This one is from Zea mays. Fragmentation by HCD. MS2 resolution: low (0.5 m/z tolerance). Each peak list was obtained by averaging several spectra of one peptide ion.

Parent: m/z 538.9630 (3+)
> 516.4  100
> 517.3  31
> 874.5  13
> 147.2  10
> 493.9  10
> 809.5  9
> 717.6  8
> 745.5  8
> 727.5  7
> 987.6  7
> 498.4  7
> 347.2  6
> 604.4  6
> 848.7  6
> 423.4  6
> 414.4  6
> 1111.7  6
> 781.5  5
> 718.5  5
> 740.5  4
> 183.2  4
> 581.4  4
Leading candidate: VM(ox)TRPGSQLLGINGR, 0.90
Mods: oxidation on M2; Elemental formula: C67H119N23O21S; Explained intensity: 65%
Annotation: y12+++ at 423.4; b9++ at 493.9; y5-H2O at 498.4; y5 at 516.4; y5 M+1 at 517.3; b7-H2O at 727.5; b7 at 745.5; y11 at 1111.7